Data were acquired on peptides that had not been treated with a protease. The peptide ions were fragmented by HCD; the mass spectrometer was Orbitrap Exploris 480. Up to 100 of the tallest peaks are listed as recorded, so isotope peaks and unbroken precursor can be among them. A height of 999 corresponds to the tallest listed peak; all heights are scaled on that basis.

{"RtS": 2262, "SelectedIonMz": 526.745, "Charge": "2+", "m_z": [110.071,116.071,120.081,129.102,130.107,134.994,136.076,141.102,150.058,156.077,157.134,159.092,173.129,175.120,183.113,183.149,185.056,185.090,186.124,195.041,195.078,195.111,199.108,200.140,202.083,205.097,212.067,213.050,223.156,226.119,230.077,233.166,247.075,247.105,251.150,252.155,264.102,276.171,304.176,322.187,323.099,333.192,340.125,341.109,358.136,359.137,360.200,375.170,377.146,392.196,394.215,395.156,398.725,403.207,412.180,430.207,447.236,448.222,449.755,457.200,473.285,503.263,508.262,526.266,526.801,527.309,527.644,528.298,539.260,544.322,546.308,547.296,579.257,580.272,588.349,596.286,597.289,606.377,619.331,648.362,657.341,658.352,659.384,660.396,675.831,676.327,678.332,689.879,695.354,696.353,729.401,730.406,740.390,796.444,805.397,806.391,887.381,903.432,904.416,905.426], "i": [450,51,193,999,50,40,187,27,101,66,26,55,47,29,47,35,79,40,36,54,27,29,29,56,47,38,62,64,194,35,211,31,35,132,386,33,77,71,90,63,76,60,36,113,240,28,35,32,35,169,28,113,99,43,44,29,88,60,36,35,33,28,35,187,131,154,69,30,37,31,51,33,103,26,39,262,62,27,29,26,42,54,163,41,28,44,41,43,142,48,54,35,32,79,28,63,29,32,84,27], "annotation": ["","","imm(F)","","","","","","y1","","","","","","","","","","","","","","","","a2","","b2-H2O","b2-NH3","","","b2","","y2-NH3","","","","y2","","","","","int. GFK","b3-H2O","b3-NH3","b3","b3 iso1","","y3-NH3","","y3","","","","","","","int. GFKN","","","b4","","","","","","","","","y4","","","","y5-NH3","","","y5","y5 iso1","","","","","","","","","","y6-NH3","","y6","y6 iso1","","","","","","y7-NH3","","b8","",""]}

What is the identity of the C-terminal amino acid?
Methionine, i.e. M.

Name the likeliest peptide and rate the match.
DNQVGFKNM (confidence 99%)

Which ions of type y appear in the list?
y1, y2, y3, y4, y5 and y6.